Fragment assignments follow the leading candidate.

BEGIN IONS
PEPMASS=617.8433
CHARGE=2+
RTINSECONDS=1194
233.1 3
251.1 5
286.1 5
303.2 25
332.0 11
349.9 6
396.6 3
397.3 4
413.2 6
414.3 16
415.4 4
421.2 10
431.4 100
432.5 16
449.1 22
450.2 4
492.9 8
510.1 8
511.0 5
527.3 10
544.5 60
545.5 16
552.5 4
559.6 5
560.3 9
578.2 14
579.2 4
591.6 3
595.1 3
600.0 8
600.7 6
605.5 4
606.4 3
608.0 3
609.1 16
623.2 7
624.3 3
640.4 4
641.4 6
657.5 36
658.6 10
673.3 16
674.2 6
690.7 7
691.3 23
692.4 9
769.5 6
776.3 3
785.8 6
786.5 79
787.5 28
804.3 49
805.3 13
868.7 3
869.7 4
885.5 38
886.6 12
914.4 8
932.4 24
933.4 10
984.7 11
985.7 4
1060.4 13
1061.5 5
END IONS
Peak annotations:
| m/z | ion |
|---|---|
| 303.2 | y2 +QR |
| 431.4 | y3 +Q |
| 544.5 | y4 +L |
| 657.5 | y5 +I |
| 786.5 | y6 +E |
| 885.5 | y7 +V |
| 984.7 | y8 +V |
| 492.9 | y8++ |
| 251.1 | b2 +YS |
| 449.1 | b4 +VV |
| 578.2 | b5 +E |
| 691.3 | b6 +I |
| 804.3 | b7 +L |
| 932.4 | b8 +Q |
| 1060.4 | b9 +Q |
| 286.1 | y2-NH3 |
| 413.2 | y3-H2O |
| 414.3 | y3-NH3 |
| 640.4 | y5-NH3 |
| 769.5 | y6-NH3 |
| 233.1 | b2-H2O |
| 332.0 | b3-H2O |
| 560.3 | b5-H2O |
| 673.3 | b6-H2O |
| 914.4 | b8-H2O |
| 421.2 | a4 |
| 527.3 | y4-NH3 or y9-H2O++ |
| 609.1 | precursor-H2O++ |
| 415.4 | y3-NH3 13C |
| 432.5 | y3 13C |
| 450.2 | b4 13C |
| 545.5 | y4 13C |
| 579.2 | b5 13C |
| 658.6 | y5 13C |
| 674.2 | b6-H2O 13C |
| 692.4 | b6 13C |
| 787.5 | y6 13C |
| 805.3 | b7 13C |
| 886.6 | y7 13C |
| 933.4 | b8 13C |
| 985.7 | y8 13C |
| 1061.5 | b9 13C |
Proposed sequence: YSVVEILQQR (prob. 99%)
Formula: C55H91N15O17
Theoretical neutral mass: 1233.6717 Da
Explained intensity: 88%
Source protein: Plasma membrane ATPase (LEL_05853, A0A168G8H7)
Residues: 628-637
Measured neutral mass: 1233.672 Da

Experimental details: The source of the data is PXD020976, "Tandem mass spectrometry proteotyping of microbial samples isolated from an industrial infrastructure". enzyme=trypsin. Acquired on LTQ Orbitrap. Fragment tolerance: 0.5 m/z.